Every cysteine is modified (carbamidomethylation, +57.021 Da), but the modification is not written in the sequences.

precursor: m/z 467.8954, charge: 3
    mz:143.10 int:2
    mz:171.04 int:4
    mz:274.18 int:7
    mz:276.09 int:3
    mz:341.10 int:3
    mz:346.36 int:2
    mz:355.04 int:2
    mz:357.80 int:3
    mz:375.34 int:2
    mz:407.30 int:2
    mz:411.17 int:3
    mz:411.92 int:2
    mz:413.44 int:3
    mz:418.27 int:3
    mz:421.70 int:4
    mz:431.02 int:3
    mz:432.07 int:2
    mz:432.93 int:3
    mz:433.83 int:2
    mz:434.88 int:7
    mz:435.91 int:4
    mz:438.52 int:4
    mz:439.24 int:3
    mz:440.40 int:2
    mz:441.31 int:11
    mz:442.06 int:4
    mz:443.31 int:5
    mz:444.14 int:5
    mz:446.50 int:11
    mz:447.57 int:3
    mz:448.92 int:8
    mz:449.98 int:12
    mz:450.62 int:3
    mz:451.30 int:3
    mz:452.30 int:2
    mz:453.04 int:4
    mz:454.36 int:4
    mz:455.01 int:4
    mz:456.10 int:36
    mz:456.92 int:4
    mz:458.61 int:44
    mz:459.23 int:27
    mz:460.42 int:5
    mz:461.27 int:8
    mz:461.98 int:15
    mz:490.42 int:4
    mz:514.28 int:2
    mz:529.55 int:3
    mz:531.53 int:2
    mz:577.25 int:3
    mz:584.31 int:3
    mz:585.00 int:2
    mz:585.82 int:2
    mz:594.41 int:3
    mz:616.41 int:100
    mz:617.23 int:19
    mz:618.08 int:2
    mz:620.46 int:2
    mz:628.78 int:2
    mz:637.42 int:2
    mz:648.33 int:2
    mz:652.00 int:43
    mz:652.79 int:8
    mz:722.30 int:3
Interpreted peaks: y4 at 461.27 | y10++ at 514.28 | y12++ +GM(ox) at 616.41 | y13++ +A at 652.00 | b2 +VA at 171.04 | b6 at 577.25 | a2 at 143.10 | parent-H2O+++ at 461.98
Proposed peptide: VAGM(ox)MAHGAVGQTR
ID confidence: 0.85
Alternative assignments: VAGMM(ox)AHGAVGQTR, 0.10
Positional isomers that this scan does not fully resolve.
Elemental formula: C56H96N20O18S2
Calculated mass: 1400.6653 Da
Precursor mass error: -0.7 ppm
Share of listed intensity explained: 36%
Backbone bonds with an ion: 5 of 13
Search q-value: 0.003
Protein: PKD/Chitinase domain-containing protein (CHLRE_09g396750v5, A0A2K3DD47)
Location: 1248-1261
Protein's organism: Chlamydomonas reinhardtii
Measured neutral mass: 1400.664 Da

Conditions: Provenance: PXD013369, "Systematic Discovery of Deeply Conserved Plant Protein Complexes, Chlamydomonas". The sample was prepared from Chlamydomonas reinhardtii. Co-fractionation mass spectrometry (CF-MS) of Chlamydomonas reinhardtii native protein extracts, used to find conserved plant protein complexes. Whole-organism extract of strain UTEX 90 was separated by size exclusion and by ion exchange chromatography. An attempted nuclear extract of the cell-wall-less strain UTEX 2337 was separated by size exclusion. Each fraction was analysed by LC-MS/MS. Native lysis (liquid N2 grinding, freeze-thaw, NP40 buffer, sonication) or CelLytic PN nuclear extraction; SEC (BioSep-SEC-s4000) or mixed-bed ion exchange (PolyWAX-PolyWAX-PolyCAT); trypsin digestion (SP3 or in solution); C18 desalting; 75 min topspeed CID LC-MS/MS on Orbitrap Fusion or Fusion Lumos. Sample details: run type: fraction series; strain: UTEX 2337 (cell wall-less); material: whole cells; extract: nuclear extract (CelLytic PN kit); method: size exclusion fractionation (BioSep-SEC-s4000), Orbitrap Fusion; fraction: 14. Proteins were proteolysed with trypsin. Fragment tolerance: 0.5 m/z.